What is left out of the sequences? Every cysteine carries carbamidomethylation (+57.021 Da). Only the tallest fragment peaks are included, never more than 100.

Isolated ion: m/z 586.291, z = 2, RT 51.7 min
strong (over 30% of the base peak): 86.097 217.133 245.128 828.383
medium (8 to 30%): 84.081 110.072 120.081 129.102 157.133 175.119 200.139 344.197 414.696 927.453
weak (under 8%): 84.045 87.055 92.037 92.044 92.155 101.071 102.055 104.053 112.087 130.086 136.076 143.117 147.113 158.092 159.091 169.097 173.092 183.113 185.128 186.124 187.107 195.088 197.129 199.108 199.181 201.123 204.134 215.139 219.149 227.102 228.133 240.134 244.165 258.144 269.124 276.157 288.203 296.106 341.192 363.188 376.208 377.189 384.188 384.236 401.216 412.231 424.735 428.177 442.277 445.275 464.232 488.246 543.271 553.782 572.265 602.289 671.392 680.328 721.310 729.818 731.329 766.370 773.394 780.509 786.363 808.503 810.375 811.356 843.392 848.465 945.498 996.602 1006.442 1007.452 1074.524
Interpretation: PFVPENSPER - confident
Calculated monoisotopic mass: 1170.5669 Da
Explained intensity: 60%
Bonds covered: 8 of 9
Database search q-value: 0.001
From protein: Surfeit locus protein 1 (Surf1, P09925)
Species: Mus musculus
Stretches of unproven order: P8-E9
Labelled peaks: y1 (175.119) | y3 (401.216) | y4 (488.246) | y5 (602.289) | y6 (731.329) | y7 (828.383) | y7²⁺ (414.696) | y8 (927.453) | y8²⁺ (464.232) | y9 (1074.524) | b2 (245.128) | b3 (344.197) | y1-NH3 (158.092) | y3-NH3 (384.188) | y7-H2O (810.375) | y7-NH3 (811.356) | a2 (217.133) | internal VP (197.129) | internal PE-CO (199.108) | internal PE (227.102) | internal PENS (428.177) | imm E-H2O (84.045) | imm N (87.055) | imm E (102.055) | imm R-NH3 (112.087) | imm F (120.081)

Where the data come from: The sample material stems from Mus musculus. Experimental condition: genotype: wild type. Protease for the digest: trypsin. The measurements used Q Exactive Plus as the mass spectrometer and HCD for fragmentation.